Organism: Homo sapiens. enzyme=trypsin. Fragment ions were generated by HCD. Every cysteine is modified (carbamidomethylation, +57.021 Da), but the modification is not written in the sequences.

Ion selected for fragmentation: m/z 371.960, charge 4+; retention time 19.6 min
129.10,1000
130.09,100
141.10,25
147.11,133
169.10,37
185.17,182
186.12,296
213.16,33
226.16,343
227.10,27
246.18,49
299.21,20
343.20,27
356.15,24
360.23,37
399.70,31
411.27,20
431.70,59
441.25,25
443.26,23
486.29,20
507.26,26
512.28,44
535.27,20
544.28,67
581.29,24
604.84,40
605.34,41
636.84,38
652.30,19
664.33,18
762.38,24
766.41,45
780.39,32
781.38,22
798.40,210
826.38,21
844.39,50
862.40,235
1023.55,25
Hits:
1. VLGKPKPEEM(+15.99)NVK: 99%
Elemental formula: C65H113N17O20S
Share of listed intensity explained: 73%
Species: Homo sapiens
Observed mass: 1483.811 Da
Order taken from the database: V1-L2, G3-K4, P5-K6, P7-E9
Annotated peaks:
* 129.10 = y1-H2O
* 862.40 = y7
* 798.40 = y7-CH4SO
* 185.17 = a2
* 147.11 = y1
* 130.09 = y1-NH3
* 544.28 = y9++
* 431.70 = y7++
* 844.39 = y7-H2O
* 246.18 = y2
* 512.28 = y9-CH4SO++
* 605.34 = y11-CH4SO++ iso1
* 604.84 = y11-CH4SO++
* 636.84 = y11++
* 360.23 = y3
* 213.16 = b2
* 399.70 = y7-CH4SO++
* 343.20 = y3-NH3
* 507.26 = y4
* 1023.55 = y9-CH4SO
* 581.29 = int(PKPEE)
* 356.15 = int(PEE)
* 443.26 = y4-CH4SO
* 299.21 = int(LGK)
* 411.27 = int(GKPK)
* 535.27 = y9-H2O++